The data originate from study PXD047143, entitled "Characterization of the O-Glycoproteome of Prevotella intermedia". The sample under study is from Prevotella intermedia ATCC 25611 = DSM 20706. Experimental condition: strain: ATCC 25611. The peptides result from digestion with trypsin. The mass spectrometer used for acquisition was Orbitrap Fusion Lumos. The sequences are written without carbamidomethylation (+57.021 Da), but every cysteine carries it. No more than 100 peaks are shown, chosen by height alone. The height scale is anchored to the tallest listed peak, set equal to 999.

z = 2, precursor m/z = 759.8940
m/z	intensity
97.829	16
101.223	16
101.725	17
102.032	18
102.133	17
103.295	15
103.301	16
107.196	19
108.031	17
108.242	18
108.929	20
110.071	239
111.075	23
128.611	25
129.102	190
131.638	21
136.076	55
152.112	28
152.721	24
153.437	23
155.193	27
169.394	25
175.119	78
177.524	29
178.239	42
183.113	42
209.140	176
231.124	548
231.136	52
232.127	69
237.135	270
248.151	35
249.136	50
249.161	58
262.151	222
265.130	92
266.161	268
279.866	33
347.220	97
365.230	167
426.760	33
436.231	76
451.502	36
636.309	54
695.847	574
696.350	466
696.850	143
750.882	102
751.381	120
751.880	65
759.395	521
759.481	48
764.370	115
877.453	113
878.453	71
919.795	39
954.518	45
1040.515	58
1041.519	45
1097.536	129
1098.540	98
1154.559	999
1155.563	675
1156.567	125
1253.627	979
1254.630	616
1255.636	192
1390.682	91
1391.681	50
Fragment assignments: [(110.071, "imm H"), (111.075, "imm H+i"), (136.076, "imm Y"), (175.119, "y1"), (209.140, "HV-CO internal"), (237.135, "HV internal"), (248.151, "b2-H2O"), (249.136, "b2-NH3"), (266.161, "b2"), (347.220, "b3-H2O"), (365.230, "b3"), (436.231, "y3"), (636.309, "y5"), (695.847, "y12^2"), (696.350, "y12^2+i"), (696.850, "y12^2+2i"), (750.882, "parent-H2O^2"), (751.381, "parent-NH3^2"), (751.880, "parent-NH3^2+i"), (764.370, "y6"), (877.453, "y7"), (878.453, "y7+i"), (954.518, "b9"), (1040.515, "y8"), (1041.519, "y8+i"), (1097.536, "y9"), (1098.540, "y9+i"), (1154.559, "y10"), (1155.563, "y10+i"), (1156.567, "y10+2i"), (1253.627, "y11"), (1254.630, "y11+i"), (1255.636, "y11+2i"), (1390.682, "y12"), (1391.681, "y12+i")]
Possible identities:
1. KHVGGYLQAEFNR	0.99
Chemical formula: C68H103N21O19; Monoisotopic mass: 1517.7739 Da; Share of listed intensity explained: 76%; Bonds covered: 11 of 12